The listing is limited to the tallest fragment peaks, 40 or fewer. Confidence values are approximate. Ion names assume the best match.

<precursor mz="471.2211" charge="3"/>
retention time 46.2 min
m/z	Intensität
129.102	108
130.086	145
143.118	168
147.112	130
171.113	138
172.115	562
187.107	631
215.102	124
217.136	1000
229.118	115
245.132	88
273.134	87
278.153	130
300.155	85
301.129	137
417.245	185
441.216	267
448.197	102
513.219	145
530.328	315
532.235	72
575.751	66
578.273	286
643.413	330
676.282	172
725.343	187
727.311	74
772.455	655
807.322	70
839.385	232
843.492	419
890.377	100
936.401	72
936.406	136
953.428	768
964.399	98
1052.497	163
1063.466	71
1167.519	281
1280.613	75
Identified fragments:
- y1, 147.112
- y2, 278.153
- y3, 441.216
- y4, 578.273
- y5, 725.343
- y6, 839.385
- y7, 953.428
- y8, 1052.497
- y9, 1167.519
- y10, 1280.613
- b2, 245.132
- y1-H2O, 129.102
- y1-NH3, 130.086
- y7-NH3, 936.406
- y9-NH3 2+, 575.751
- a2, 217.136
- internal-DV-CO, 187.107
- internal-DV, 215.102
- internal-ID, 229.118
- internal-HY-CO, 273.134
- internal-HY, 301.129
- internal-FHY, 448.197
- internal-NNFH, 513.219
Peptide call: MIDVNNFHYMK
Chance of being right: 99%
Lower-ranked matches: none in contention
PTMs: none
Calculated mass: 1410.6424 Da
Mass error: -0.7 ppm
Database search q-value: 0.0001
Precursor neutral mass: 1410.641 Da
Order not fixed by the main ion series: none

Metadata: The specimen is from Staphylococcus aureus. Conditions of this sample: extract: insoluble protein fraction, trypsin digest. Peptides were generated by digestion with trypsin. The experiment used Q Exactive as its mass spectrometer.